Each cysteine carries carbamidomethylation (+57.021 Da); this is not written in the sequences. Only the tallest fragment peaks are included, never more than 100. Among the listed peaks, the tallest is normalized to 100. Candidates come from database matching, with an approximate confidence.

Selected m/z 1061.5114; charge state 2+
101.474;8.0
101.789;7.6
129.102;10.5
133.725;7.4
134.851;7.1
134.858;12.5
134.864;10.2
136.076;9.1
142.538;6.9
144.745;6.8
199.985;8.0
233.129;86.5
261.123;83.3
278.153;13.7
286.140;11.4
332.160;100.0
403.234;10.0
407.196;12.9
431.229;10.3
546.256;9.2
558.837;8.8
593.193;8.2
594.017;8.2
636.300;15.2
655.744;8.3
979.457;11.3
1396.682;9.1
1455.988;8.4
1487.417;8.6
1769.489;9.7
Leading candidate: PYAVDLQDQINTQTQEMK
Confidence in the match: very likely, 90%
Runners-up: nothing close
PTMs: none
Formula: C90H144N24O33S
Theoretical neutral mass: 2121.0048 Da
Matched intensity: 73%
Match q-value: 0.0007
From protein: Apolipoprotein A-IV (Apoa4, P06728)
Neutral mass: 2121.008 Da
Residues whose order the peaks leave open: P1-Y2, L6-I10, N11-Q13, T14-Q15, M17-K18
Ions assigned: 332.16 is b(3), 233.13 is a(2), 261.12 is b(2), 636.30 is y(5), 278.15 is y(2), 407.20 is y(3), 286.14 is int(AVD), 979.46 is y(8), 129.10 is y(1)-H2O, 431.23 is b(4), 403.23 is a(4), 546.26 is b(5), 136.08 is imm. Y

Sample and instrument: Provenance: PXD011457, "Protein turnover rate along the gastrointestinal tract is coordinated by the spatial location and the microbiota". Sample organism: Mus musculus. Sample details: treatment: germ-free. The digest was prepared with trypsin. Note that fragmentation was by HCD.